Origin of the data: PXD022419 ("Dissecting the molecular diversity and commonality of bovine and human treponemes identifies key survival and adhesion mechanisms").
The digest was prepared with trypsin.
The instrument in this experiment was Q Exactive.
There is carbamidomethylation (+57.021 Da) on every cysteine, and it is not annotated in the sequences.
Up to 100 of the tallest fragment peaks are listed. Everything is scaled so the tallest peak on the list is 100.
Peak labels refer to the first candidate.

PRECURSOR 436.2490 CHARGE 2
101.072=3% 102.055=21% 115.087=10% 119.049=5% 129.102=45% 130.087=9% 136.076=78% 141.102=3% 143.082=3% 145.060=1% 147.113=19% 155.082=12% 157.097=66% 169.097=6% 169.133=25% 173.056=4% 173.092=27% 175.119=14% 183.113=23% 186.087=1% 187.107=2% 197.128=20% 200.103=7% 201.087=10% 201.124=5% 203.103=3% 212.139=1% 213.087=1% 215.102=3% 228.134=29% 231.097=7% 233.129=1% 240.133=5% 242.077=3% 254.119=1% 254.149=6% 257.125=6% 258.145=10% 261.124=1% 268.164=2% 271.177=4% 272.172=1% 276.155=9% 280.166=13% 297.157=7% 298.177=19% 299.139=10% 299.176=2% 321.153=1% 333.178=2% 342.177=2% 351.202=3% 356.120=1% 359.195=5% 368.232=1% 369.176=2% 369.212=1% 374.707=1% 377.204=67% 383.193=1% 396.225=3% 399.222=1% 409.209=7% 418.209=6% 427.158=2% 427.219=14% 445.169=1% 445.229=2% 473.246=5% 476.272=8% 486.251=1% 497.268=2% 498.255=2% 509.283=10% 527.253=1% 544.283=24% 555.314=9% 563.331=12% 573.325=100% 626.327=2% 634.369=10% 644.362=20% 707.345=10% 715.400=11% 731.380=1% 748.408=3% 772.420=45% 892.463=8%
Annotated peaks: y1 (147.113), y2 (276.155), y3 (377.204), y4 (476.272), y5 (573.325), y6 (644.362), y7 (715.400), y8 (772.420), b2 (157.097), b3 (228.134), b5 (396.225), y1-NH3 (130.087), y2-H2O (258.145), y3-H2O (359.195), y5-H2O (555.314), a2 (129.102), a5 (368.232), int. AA-CO (115.087), int. AP-CO (141.102), int. AA (143.082), int. AP (169.097), int. PV-CO (169.133), int. VT-H2O (183.113), int. PV (197.128), int. GAA (200.103), int. VT (201.124), int. TE-CO (203.103), int. TE-H2O (213.087), int. TE (231.097), int. AAP (240.133), int. APV (268.164), int. PVT-H2O (280.166), int. GAAP (297.157), int. PVT (298.177), int. APVT (369.212), int. PVTE (427.219), imm. E (102.055)
ID: VGAAPVTEK
P(correct): 0.99
Mods: none; Precursor mass error: +2.7 ppm; Share of listed intensity explained: 67%; Backbone bonds with an ion: 8 of 8; Source protein: Ion-translocating oxidoreductase complex subunit B (rnfB, A0AAE6IX08); Precursor neutral mass: 870.483 Da